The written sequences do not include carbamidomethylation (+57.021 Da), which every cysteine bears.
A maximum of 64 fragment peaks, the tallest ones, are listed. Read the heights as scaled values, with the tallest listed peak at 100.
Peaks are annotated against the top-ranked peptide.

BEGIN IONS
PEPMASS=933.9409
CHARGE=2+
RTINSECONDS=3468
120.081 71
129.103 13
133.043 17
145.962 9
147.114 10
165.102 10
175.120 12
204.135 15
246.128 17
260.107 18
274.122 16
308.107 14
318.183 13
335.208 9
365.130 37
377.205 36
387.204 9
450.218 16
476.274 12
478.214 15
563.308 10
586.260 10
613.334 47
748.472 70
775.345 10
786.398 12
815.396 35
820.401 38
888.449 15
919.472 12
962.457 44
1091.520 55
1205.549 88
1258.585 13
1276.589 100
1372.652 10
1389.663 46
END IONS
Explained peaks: 1276.589 y11+, 1205.549 y10+, 120.081 immonium F, 613.334 y5+, 1389.663 y12+, 962.457 y8+, 365.130 int. GFC, 377.205 y3+, 815.396 y7+, 133.043 immonium C(cam), 246.128 int. CL-CO, 450.218 a4+, 274.122 int. CL, 478.214 b4+, 308.107 int. FC, 129.103 y1-H2O+, 1258.585 y11-H2O+, 318.183 b3+, 476.274 y4+, 1372.652 y12-NH3+, 147.114 y1+
Suggested sequence: LGFCLANEFSDHVTEK [secure]
Modified residues: only the fixed ones
Formula: C82H123N21O27S
Theoretical neutral mass: 1865.8618 Da
Explained intensity: 68%
Bond coverage: 10 of 15
From protein: Sugar transporter (BruAb2_0291, Q579F9)
Further peaks fit a co-eluting peptide: GAMIDTWATVGSCAQIGK, 2+, precursor 933.45. Ions: 204.135 y2+, 260.107 b3+, 775.345 b7+, 820.401 y8+, 919.472 y9+

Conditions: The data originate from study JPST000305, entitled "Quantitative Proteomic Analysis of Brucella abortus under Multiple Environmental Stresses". The sample was prepared from Brucella abortus. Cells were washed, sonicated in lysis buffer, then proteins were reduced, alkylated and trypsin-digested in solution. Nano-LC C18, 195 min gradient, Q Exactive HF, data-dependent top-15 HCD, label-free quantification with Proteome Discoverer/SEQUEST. The sample: strain: 104-M; material: cells. Protein digestion was performed with trypsin.